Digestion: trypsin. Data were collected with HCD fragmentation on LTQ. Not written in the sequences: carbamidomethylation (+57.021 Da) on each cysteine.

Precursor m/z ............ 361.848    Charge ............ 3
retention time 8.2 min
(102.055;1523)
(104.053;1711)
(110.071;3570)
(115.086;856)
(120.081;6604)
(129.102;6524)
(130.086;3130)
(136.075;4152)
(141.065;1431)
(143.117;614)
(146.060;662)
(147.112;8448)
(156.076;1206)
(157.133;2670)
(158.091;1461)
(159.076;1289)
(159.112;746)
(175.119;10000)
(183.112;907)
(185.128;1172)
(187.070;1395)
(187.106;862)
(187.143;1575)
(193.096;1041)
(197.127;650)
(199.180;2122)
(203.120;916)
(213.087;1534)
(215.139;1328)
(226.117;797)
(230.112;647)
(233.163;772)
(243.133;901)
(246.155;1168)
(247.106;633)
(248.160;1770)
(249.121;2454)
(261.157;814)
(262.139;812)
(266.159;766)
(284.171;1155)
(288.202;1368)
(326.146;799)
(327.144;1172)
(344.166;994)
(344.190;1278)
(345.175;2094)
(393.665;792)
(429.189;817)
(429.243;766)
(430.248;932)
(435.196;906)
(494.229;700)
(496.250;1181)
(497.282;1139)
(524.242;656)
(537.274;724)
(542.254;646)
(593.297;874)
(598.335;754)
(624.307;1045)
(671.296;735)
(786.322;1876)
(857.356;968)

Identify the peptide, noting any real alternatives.
ILADEEEHK
Reliability: 99%

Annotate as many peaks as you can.
102.055 [imm. E]; 110.071 [imm. H]; 129.102 [y1-H2O+]; 130.086 [y1-NH3+]; 147.112 [y1+]; 199.180 [a2+]; 266.159 [y2-H2O+]; 284.171 [y2+]; 327.144 [y5-H2O++]; 393.665 [y6++]; 524.242 [y4-H2O+]; 542.254 [y4+]; 671.296 [y5+]; 786.322 [y6+]; 857.356 [y7+]

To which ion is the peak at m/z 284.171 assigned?
m/z 284.171: y2+, the last 2 residues (HK), charge 1+.

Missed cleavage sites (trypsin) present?
No site was missed.

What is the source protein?
DNA-directed RNA polymerase II subunit RPB1 (NRPB1, P18616), residues 112 to 120 (other genes whose proteins hold it: 1).

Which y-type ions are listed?
y1, y2, y4, y5, y6 and y7.